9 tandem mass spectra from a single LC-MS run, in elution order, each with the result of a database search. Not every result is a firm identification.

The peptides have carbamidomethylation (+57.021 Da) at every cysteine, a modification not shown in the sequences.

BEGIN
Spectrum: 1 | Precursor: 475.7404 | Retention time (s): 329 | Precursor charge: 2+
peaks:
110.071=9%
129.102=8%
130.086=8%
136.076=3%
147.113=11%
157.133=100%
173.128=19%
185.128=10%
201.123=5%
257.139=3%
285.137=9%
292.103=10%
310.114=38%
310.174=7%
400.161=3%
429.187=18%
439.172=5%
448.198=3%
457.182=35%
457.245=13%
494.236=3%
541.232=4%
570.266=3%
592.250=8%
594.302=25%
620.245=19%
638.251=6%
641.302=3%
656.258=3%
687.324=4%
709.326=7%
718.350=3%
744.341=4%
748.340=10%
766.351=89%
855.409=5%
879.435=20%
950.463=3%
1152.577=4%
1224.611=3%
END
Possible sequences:
#1 AIGDHFYK: firm
Mods: none
Calculated mass: 949.4658 Da
Mass error: +0.5 ppm
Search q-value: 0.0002
Interpreted peaks:
mz,ion
110.071,H immonium
129.102,y1-H2O+
130.086,y1-NH3+
136.076,Y immonium
147.113,y1+
157.133,a2+
185.128,b2+
257.139,HF-CO internal
285.137,HF internal
310.114,GDH internal
310.174,y2+
400.161,DHF internal
448.198,HFY internal
457.182,GDHF internal
457.245,y3+
494.236,b5+
594.302,y4+
641.302,b6+
709.326,y5+
748.340,y6-H2O+
766.351,y6+
879.435,y7+

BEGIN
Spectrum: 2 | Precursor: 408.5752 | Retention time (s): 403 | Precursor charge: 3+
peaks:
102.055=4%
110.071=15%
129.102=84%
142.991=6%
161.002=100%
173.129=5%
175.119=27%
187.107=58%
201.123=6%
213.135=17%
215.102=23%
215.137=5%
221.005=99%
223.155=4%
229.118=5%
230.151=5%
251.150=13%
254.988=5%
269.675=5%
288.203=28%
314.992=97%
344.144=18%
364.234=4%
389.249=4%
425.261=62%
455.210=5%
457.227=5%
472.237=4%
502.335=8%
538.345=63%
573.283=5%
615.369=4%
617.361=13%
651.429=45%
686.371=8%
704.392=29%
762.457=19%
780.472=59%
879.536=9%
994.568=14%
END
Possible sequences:
#1 TKDVEILHLR: firm
Mods: none
Calculated mass: 1222.7034 Da
Mass error: +0.3 ppm
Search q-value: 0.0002
Interpreted peaks:
mz,ion
102.055,E immonium
110.071,H immonium
175.119,y1+
213.135,y3++
230.151,b2+
269.675,y4++
288.203,y2+
344.144,DVE internal
364.234,ILH internal
425.261,y3+
457.227,DVEI internal
472.237,KDVE internal
538.345,y4+
573.283,b5+
651.429,y5+
686.371,b6+
762.457,y6-H2O+
780.472,y6+
879.536,y7+
994.568,y8+

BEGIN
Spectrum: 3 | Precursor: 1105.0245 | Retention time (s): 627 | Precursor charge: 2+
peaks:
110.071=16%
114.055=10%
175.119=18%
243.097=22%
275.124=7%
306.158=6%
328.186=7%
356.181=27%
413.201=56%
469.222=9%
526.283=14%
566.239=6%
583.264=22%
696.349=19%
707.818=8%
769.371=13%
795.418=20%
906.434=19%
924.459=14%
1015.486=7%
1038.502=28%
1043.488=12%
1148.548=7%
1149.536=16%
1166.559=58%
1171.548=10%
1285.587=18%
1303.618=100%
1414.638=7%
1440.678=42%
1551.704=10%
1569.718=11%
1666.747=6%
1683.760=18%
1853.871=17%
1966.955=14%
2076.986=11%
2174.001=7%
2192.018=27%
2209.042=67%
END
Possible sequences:
#1 (ac)-AELGLNEHHQNEVINYMR: firm
Mods: acetylation on the N-terminus
Calculated mass: 2208.0382 Da
Mass error: -1.7 ppm
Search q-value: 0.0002
Interpreted peaks:
mz,ion
110.071,H immonium
114.055,b1+
175.119,y1+
243.097,b2+
275.124,HH internal
306.158,y2+
328.186,a3+
356.181,b3+
413.201,b4+
469.222,y3+
526.283,b5+
566.239,y4-NH3+
583.264,y4+
696.349,y5+
707.818,b12++
769.371,b7+
795.418,y6+
906.434,b8+
924.459,y7+
1038.502,y8+
1043.488,b9+
1148.548,y9-H2O+
1149.536,y9-NH3+
1166.559,y9+
1171.548,b10+
1285.587,b11+
1303.618,y10+
1414.638,b12+
1440.678,y11+
1551.704,y12-H2O+
1569.718,y12+
1666.747,y13-NH3+
1683.760,y13+
1853.871,y15+
1966.955,y16+
2209.042,precursor+

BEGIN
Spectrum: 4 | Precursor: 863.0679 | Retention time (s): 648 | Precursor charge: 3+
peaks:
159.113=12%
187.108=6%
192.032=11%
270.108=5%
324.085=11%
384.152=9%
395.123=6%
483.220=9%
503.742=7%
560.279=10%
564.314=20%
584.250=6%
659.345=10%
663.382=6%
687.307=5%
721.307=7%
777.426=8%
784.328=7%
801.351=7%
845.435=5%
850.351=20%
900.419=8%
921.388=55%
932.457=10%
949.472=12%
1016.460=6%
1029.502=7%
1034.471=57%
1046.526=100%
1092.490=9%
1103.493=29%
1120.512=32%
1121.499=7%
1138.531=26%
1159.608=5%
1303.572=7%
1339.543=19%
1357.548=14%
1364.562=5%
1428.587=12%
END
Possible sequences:
#1 QQNTCHQKLEDLCSWVGQAER: good
Mods: only the fixed ones
Calculated mass: 2586.1704 Da
Mass error: +4.4 ppm
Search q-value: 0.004
Interpreted peaks:
mz,ion
560.279,y5+
659.345,y6+
845.435,y7+
932.457,y8+
1034.471,b17-NH3++
1092.490,y9+
1120.512,b9-H2O+
1121.499,b9-NH3+
1138.531,b9+
1303.572,y11-NH3+

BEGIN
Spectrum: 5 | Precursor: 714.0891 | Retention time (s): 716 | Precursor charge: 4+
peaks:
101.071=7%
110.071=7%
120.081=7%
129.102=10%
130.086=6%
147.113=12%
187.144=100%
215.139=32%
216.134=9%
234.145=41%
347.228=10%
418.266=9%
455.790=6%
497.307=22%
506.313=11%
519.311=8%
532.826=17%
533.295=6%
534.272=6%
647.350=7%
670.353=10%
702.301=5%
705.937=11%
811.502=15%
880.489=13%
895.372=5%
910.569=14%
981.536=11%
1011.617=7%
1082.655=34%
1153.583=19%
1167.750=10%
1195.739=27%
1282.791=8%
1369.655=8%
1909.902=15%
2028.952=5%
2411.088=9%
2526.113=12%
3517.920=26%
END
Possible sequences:
#1 TLLDFGCHPSLQDSEGDTPLHDAISK: firm
Mods: only the fixed ones
Calculated mass: 2852.3287 Da
Mass error: -0.5 ppm
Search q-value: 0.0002
Interpreted peaks:
mz,ion
101.071,Q immonium
110.071,H immonium
120.081,F immonium
129.102,y1-H2O+
130.086,y1-NH3+
147.113,y1+
187.144,a2+
215.139,b2+
216.134,y2-H2O+
234.145,y2+
347.228,y3+
418.266,y4+
533.295,y5+
647.350,PLHDAI internal
670.353,y6+
880.489,y8+
981.536,y9+
1153.583,y11+
1369.655,b12+
1909.902,y18+
2028.952,y19-H2O+
2411.088,y22+
2526.113,y23+

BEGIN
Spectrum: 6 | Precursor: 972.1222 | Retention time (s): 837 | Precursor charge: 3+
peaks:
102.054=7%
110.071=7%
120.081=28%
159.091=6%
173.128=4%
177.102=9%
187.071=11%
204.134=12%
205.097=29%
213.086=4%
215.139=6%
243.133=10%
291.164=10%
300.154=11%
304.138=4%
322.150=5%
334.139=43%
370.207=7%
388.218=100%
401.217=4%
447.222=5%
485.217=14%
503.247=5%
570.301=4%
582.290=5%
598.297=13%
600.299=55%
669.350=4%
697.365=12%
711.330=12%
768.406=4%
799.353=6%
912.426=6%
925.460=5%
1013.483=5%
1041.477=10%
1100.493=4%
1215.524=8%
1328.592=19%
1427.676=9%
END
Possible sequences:
#1 FGELEGWAPSHYLVLDENEQPDPSGK: good
Mods: none
Calculated mass: 2913.3457 Da
Mass error: -0.3 ppm
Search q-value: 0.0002
Interpreted peaks:
mz,ion
102.054,E immonium
110.071,H immonium
120.081,F immonium
159.091,W immonium
177.102,a2+
187.071,GE internal
204.134,y2+
205.097,b2+
213.086,PD internal
215.139,EL-CO internal
243.133,EL internal
291.164,y3+
300.154,GEL internal
304.138,PSH-H2O internal
322.150,PSH internal
334.139,b3+
370.207,y4-H2O+
388.218,y4+
447.222,b4+
485.217,PSHY internal
503.247,y5+
582.290,y6-H2O+
598.297,PSHYL internal
600.299,y6+
697.365,PSHYLV internal
711.330,y7-NH3+
912.426,y16-NH3++
1100.493,y10+
1215.524,y11+
1328.592,y12+
1427.676,y13+

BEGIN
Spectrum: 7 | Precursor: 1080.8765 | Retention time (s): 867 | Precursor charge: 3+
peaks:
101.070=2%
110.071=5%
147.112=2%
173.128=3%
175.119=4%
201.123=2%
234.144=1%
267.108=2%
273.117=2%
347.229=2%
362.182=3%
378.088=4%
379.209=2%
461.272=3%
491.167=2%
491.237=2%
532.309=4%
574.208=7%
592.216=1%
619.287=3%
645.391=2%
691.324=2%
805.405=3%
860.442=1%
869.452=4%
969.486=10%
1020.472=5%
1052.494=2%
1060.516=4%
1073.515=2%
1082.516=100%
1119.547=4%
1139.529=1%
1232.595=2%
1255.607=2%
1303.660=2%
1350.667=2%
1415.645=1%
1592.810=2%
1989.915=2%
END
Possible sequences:
#1 QLHEQAM(ox)QFGQLLTHLDTTQQMIANSLK: speculative
#2 QLHEQAMQFGQLLTHLDTTQQM(ox)IANSLK: speculative
The doubt is over which residue is modified.
Interpreted peaks, assuming the first:
mz,ion
101.070,a1+
110.071,H immonium
147.112,y1+
347.229,y3+
362.182,b3-NH3+
379.209,b3+
461.272,y4+
532.309,y5+
619.287,b5-NH3+
645.391,y6+

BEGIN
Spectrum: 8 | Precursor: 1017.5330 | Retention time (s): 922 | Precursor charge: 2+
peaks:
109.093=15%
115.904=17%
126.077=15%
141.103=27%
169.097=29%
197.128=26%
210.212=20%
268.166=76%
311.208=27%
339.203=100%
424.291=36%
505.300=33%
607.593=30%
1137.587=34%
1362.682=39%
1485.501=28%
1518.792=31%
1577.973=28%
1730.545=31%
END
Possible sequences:
#1 APVAIGVAAM(ox)STAEMLTSGLK: good
Mods: oxidation on M10
Calculated mass: 2033.0537 Da
Mass error: -1.1 ppm
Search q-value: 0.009
Interpreted peaks:
mz,ion
141.103,a2+
169.097,b2+
197.128,PV internal
268.166,b3+
311.208,a4+
339.203,b4+
505.300,y5+
1137.587,y11+
1518.792,y16-CH4SO+

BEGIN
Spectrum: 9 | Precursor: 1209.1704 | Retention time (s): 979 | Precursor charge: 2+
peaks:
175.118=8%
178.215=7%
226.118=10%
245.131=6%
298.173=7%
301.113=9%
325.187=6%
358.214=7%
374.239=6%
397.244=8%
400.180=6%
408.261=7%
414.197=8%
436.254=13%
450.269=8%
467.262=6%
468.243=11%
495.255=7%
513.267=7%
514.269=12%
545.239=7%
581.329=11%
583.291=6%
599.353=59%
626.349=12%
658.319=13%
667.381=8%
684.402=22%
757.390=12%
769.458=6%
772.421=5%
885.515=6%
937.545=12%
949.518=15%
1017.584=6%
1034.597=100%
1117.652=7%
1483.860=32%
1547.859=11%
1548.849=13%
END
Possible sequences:
#1 LVGGADLMLPGLVM(ox)PPAGLPQVQK: good
Mods: oxidation on M14
Calculated mass: 2416.3222 Da
Mass error: +1.7 ppm
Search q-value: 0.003
Interpreted peaks:
mz,ion
226.118,PQ internal
245.131,LM internal
301.113,GGAD internal
325.187,PQV internal
358.214,LML internal
374.239,y3+
436.254,PPAGL internal
495.255,b6-H2O+
513.267,b6+
514.269,PGLVM(ox) internal
599.353,y5+
626.349,b7+
757.390,b8+
769.458,y7+
937.545,y9+
949.518,b10-H2O+
1034.597,y10+
1483.860,y15-CH4SO+
1547.859,y15+
1548.849,y15+ M+1

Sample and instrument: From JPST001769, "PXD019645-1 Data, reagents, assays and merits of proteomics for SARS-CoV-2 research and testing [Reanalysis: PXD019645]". The digesting enzyme was trypsin. Instrument of acquisition: Orbitrap Fusion Lumos.